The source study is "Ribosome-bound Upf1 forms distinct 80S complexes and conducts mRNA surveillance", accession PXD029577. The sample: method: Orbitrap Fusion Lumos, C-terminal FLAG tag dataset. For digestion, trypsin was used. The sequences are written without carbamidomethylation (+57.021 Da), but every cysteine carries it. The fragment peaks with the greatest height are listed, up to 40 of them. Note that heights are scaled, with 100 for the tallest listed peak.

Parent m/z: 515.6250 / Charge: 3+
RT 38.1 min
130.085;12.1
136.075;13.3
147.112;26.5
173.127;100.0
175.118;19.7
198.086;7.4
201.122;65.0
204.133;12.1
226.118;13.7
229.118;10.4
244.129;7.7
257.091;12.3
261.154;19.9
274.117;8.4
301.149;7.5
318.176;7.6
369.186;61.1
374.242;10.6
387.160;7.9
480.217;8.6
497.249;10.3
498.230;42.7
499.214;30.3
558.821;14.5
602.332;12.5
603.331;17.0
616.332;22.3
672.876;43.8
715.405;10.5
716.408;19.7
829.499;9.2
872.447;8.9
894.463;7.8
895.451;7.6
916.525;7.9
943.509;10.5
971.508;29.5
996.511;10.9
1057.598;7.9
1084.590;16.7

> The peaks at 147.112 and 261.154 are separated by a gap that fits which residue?
Gap 114.042: asparagine (N), residue mass 114.043.

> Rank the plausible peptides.
SLLDTGRLDTVINK
Assignment confidence: very high

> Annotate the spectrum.
173.127 a2
201.122 b2
672.876 y12(2+)
971.508 b9
147.112 y1
616.332 y11(2+)
261.154 y2
558.821 y10(2+)
130.085 y1-NH3
374.242 y3
943.509 a9
229.118 int. LD
244.129 y2-NH3

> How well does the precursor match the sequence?
Calculated m/z 515.6263 implies an error of -2.5 ppm.

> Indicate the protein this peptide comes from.
General negative regulator of transcription subunit 1 (CDC39, P25655), residues 461 to 474.